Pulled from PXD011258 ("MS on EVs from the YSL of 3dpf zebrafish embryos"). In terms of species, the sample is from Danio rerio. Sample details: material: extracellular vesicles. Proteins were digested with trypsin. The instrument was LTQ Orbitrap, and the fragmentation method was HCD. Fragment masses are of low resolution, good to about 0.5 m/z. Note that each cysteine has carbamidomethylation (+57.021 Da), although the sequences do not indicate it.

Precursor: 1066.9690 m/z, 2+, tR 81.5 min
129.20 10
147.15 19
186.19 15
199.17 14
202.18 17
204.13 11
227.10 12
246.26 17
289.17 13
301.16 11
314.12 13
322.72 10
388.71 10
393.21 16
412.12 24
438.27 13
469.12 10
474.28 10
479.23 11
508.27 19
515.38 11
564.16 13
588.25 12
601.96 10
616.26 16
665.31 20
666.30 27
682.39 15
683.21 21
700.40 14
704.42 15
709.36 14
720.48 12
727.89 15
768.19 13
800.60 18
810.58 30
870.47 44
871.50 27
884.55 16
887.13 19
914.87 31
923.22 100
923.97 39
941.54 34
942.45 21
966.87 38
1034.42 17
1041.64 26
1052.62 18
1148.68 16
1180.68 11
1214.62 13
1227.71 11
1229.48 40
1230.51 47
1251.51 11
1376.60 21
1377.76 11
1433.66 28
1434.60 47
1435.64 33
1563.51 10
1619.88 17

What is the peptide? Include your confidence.
* SNSPEGQGFCQAGFSADFVK (confidence 99%)

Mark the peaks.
[(147.15, "y1"), (246.26, "y2"), (393.21, "y3"), (508.27, "y4"), (666.30, "y6"), (870.47, "y8"), (941.54, "y9"), (1229.48, "y11"), (1376.60, "y12"), (1433.66, "y13"), (923.22, "y17(2+)"), (966.87, "y18(2+)"), (202.18, "b2"), (289.17, "b3"), (700.40, "b7"), (129.20, "y1-H2O"), (682.39, "b7-H2O"), (683.21, "b7-NH3"), (871.50, "y8 M+1"), (942.45, "y9 M+1"), (1377.76, "y12 M+1")]

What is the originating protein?
Integrin alpha V (itgav, Q3LTM3), residues 172 to 191.

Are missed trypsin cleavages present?
No, none.

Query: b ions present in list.
b2, b3 and b7.